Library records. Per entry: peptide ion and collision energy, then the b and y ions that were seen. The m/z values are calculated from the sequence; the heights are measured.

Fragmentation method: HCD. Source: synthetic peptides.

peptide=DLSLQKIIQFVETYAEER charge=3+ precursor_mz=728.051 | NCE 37
#1 175.119 (0.390) <y1>
#2 229.118 (0.390) <b2>
#3 304.162 (0.380) <y2>
#4 316.150 (0.170) <b3>
#5 429.234 (0.040) <b4>
#6 433.204 (0.170) <y3>
#7 504.241 (0.470) <y4>
#8 557.293 (0.120) <b5>
#9 667.305 (0.400) <y5>
#10 685.388 (0.110) <b6>
#11 768.352 (0.570) <y6>
#12 798.472 (0.390) <b7>
#13 897.395 (1.000) <y7>
#14 911.556 (0.170) <b8>
#15 996.463 (0.340) <y8>
#16 1039.615 (0.180) <b9>
#17 1143.532 (0.330) <y9>
#18 1186.683 (0.040) <b10>
#19 1271.590 (0.180) <y10>
#20 1384.674 (0.160) <y11>

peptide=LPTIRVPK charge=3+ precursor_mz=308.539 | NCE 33
#1 147.113 (0.320) <y1>
#2 172.121 (0.020) <y3++>
#3 244.166 (0.630) <y2>
#4 291.192 (0.050) <b5++>
#5 306.713 (0.050) <y5++>
#6 343.234 (0.090) <y3>
#7 357.237 (0.100) <y6++>
#8 389.253 (0.030) <b7++>
#9 405.763 (0.080) <y7++>
#10 499.335 (0.530) <y4>
#11 581.377 (0.160) <b5>
#12 612.419 (1.000) <y5>
#13 713.467 (0.970) <y6>

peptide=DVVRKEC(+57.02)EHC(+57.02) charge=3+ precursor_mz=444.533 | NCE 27
#1 179.048 (0.360) <y1>
#2 215.103 (0.110) <b2>
#3 316.107 (0.040) <y2>
#4 364.208 (0.030) <b6++>
#5 509.713 (0.090) <y7++>
#6 559.247 (1.000) <y8++>
#7 577.275 (0.460) <b9++>
#8 598.367 (0.040) <b5>
#9 605.181 (0.040) <y4>
#10 608.782 (0.050) <y9++>
#11 734.223 (0.030) <y5>
#12 862.318 (0.020) <y6>

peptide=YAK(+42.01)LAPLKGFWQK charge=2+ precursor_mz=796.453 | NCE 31
#1 147.113 (0.070) <y1>
#2 235.108 (0.070) <b2>
#3 275.171 (0.060) <y2>
#4 405.213 (1.000) <b3>
#5 461.251 (0.090) <y3>
#6 502.290 (0.040) <y8++>
#7 518.297 (0.150) <b4>
#8 537.808 (0.040) <y9++>
#9 589.334 (0.090) <b5>
#10 608.319 (0.030) <y4>
#11 665.341 (0.190) <y5>
#12 679.403 (0.190) <y11++>
#13 714.922 (0.080) <y12++>
#14 793.436 (0.120) <y6>
#15 906.520 (0.040) <y7>
#16 1003.572 (0.960) <y8>
#17 1074.609 (0.620) <y9>
#18 1131.656 (0.070) <b10>
#19 1187.693 (0.350) <y10>
#20 1317.735 (0.020) <b11>
#21 1357.799 (0.060) <y11>
#22 1445.794 (0.040) <b12>

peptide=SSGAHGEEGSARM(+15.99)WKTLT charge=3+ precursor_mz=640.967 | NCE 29
#1 120.066 (0.196) <y1>
#2 175.071 (0.144) <b2>
#3 232.093 (0.299) <b3>
#4 233.150 (0.423) <y2>
#5 303.130 (0.186) <b4>
#6 334.197 (0.072) <y3>
#7 406.662 (0.021) <b9++>
#8 440.189 (0.516) <b5>
#9 462.292 (0.062) <y4>
#10 497.210 (0.103) <b6>
#11 563.747 (0.093) <b12++>
#12 583.803 (0.144) <y10++>
#13 626.253 (0.155) <b7>
#14 637.265 (0.134) <b13++>
#15 648.324 (0.093) <y11++>
#16 712.846 (0.062) <y12++>
#17 730.305 (0.381) <b14++>
#18 741.356 (0.587) <y13++>
#19 755.295 (0.155) <b8>
#20 794.352 (1.000) <b15++>
#21 809.886 (0.340) <y14++>
#22 844.876 (0.237) <b16++>
#23 873.915 (0.124) <y16++>
#24 901.418 (0.052) <b17++>

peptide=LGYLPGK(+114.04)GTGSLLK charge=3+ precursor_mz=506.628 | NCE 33
#1 147.113 (0.090) <y1>
#2 171.113 (0.060) <b2>
#3 260.197 (0.070) <y2>
#4 334.176 (0.280) <b3>
#5 373.281 (0.010) <y3>
#6 447.260 (0.020) <b4>
#7 459.274 (0.040) <y8++>
#8 460.313 (0.010) <y4>
#9 487.785 (0.030) <y9++>
#10 517.334 (0.060) <y5>
#11 536.311 (1.000) <y10++>
#12 592.854 (0.110) <y11++>
#13 618.382 (0.040) <y6>
#14 674.385 (0.010) <y12++>
#15 675.404 (0.230) <y7>
#16 702.896 (0.010) <y13++>
#17 917.541 (0.030) <y8>
#18 974.563 (0.070) <y9>
#19 1071.616 (0.200) <y10>